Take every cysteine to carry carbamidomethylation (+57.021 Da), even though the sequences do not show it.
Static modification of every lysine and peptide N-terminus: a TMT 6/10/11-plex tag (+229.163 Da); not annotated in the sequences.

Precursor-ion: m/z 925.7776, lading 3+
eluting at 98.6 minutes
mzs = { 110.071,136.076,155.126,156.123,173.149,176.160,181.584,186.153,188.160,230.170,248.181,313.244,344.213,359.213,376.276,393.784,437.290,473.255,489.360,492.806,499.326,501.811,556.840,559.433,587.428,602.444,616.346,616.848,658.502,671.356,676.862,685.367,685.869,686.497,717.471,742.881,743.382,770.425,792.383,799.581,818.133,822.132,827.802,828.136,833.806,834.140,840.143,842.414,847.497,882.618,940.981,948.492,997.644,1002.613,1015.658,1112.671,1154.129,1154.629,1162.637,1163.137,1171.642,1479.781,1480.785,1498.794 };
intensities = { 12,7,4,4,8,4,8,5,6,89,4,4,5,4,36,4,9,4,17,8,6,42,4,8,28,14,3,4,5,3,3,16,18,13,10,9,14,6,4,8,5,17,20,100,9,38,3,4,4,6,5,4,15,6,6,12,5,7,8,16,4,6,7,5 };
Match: KVIT(ph)DDS(ph)S(ph)NDERDILK (98%)
Modifications: phosphorylation on T4, phosphorylation on S7 and phosphorylation on S8
Elemental formula: C100[13C]12H193N25[15N]3O46P3
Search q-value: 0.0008
Source protein: DUF4211 domain-containing protein (PF3D7_1357400, A0A5K1K8N6)
Residues: 212-227
Species: Plasmodium falciparum
Observed mass: 2774.311 Da
Explained peaks:
intact tag	230.170
y1	376.276
y5(2+)	437.290
y2	489.360
y6-H2O(2+)	492.806
b5-H3PO4(2+)	499.326
y6(2+)	501.811
b6-H3PO4(2+)	556.840
a1	559.433
b1	587.428
y3	602.444
y8(2+)	616.346
y8(2+) isotope	616.848
a2	658.502
b2	686.497
y4	717.471
b3	799.581
b4-H3PO4	882.618
b5-H3PO4	997.644
y6	1002.613
b6-H3PO4	1112.671

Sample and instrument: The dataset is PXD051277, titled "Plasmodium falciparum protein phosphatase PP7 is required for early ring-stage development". The biological material was derived from Plasmodium falciparum 3D7. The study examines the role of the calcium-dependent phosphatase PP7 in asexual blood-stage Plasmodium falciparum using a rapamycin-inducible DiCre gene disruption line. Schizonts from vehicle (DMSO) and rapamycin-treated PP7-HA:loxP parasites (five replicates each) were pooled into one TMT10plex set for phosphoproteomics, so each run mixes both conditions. Recorded for this sample: strain: 3D7 DiCre PP7-HA:loxP; material: schizonts (saponin-lysed parasite pellet); medium: RPMI 1640 with Albumax II in human erythrocytes; extract: SMOAC phosphopeptide enrichment, basic reversed-phase fractionation; tmt channels: vehicle (DMSO) vs rapamycin-induced PP7 disruption, 5 each; fraction: fraction 4. Proteolytic enzyme: trypsin. Measured on Orbitrap Eclipse (HCD).